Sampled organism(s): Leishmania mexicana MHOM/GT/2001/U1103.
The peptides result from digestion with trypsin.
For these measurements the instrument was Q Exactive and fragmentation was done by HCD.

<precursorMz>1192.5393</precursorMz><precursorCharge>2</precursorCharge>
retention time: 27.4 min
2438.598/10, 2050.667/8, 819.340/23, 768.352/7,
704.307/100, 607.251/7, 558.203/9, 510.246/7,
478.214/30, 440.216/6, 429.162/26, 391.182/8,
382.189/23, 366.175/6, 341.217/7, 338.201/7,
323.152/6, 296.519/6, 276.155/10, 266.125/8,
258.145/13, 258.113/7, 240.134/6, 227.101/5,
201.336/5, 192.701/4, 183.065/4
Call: LMHQEQQQAAEGTLDPESDEK (confidence 0.90)
PTMs: none
Elemental formula: C97H154N28O40S
Monoisotopic mass: 2383.0598 Da
Precursor error: +1.8 ppm
Share of listed intensity explained: 75%
Backbone bonds with an ion: 8 of 20
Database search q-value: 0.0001
From protein: Uncharacterized protein (LMXM_09_0760, E9AMS7)
Taxon: Leishmania mexicana
Marked peaks: internal-PE 227.101 | y2-18 258.145 | internal-HQ 266.125 | y2 276.155 | b3 382.189 | y3 391.182 | internal-DPES 429.162 | y4 478.214 | b4 510.246 | internal-PESDE 558.203 | y5 607.251 | y6 704.307 | y7 819.340